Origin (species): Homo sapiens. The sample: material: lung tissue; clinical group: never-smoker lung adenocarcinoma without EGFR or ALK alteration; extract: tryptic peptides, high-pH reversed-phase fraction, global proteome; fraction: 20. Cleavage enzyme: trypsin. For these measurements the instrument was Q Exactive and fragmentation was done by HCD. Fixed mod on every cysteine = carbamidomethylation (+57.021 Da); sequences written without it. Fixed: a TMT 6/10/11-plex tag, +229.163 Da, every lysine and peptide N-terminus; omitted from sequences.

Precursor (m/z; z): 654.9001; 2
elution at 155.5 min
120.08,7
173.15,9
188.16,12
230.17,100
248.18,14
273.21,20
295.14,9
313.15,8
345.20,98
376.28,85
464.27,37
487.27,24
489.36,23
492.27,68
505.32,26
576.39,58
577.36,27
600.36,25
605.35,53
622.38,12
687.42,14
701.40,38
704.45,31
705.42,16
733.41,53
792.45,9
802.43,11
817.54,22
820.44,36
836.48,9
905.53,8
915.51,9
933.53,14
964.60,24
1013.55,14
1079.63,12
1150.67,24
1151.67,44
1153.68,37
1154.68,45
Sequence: DFLQSLK
Match probability: 0.99
Chemical formula: C55[13C]8H103N11[15N]2O16; Theoretical neutral mass: 1307.7855 Da; Explained intensity: 66%; Bonds covered: 6 of 6; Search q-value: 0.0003; From protein: Alpha-2-antiplasmin (SERPINF2, P08697); Location: 455-461; Organism: Homo sapiens
Peaks accounted for:
mz,ion
120.08,Imm-F
230.17,whole tag
345.20,b1
376.28,y1
464.27,a2
489.36,y2
492.27,b2
576.39,y3
577.36,a3
605.35,b3
687.42,y4-NH3
704.45,y4
733.41,b4
792.45,a5
802.43,b5-H2O
817.54,y5
820.44,b5
905.53,a6
915.51,b6-H2O
933.53,b6
964.60,y6